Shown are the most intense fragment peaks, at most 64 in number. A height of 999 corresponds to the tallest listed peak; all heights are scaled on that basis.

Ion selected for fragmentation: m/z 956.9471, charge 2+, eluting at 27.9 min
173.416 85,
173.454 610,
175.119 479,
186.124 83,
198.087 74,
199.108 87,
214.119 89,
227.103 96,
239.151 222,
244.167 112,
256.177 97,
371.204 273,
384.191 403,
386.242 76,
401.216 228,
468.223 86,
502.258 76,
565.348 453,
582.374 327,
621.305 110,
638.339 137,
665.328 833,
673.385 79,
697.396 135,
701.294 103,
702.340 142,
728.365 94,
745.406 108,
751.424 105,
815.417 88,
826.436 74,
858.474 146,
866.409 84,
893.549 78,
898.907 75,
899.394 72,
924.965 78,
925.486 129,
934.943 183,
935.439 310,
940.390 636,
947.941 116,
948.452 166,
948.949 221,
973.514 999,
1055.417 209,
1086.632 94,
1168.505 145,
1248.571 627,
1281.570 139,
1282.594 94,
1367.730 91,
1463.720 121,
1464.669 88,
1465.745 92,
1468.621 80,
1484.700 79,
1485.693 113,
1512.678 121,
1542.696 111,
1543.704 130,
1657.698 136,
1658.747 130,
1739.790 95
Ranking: {"VRDGGFLIDC[Carbamidomethyl]DYTPER": "very high"}
PTMs: carbamidomethylation on C10
Calculated monoisotopic mass: 1911.8785 Da
Bonds covered: 11 of 15
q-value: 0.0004
Observed mass: 1911.880 Da
Residues whose order the peaks leave open: V1-R2, G5-F6, C10-D11, P14-E15
Fragment matches: b9 973.51, y5 665.33, y7 940.39, b11 1248.57, y1 175.12, y3-NH3 384.19, b3 371.20, y3 401.22, b2-NH3 239.15, p-NH3^2 isotope 948.95, y8 1055.42, p-NH3^2 948.45, b8 858.47, y9 1168.51, y10 1281.57, y14 1657.70, y13 isotope 1543.70, b13 1512.68, p-H2O^2 947.94, y12 1485.69, y13 1542.70, b7 745.41, b2 256.18, int. PE 227.10, b7-NH3 728.37, int. TP 199.11, b5-NH3 468.22, y12-NH3 1468.62, y4 502.26, y15-NH3^2 898.91

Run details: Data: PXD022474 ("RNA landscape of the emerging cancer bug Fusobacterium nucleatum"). Species: Fusobacterium nucleatum subsp. nucleatum ATCC 23726. The sample: strain: ATCC 23726. The protease here was trypsin. The instrument was Orbitrap Fusion, and the fragmentation method was HCD.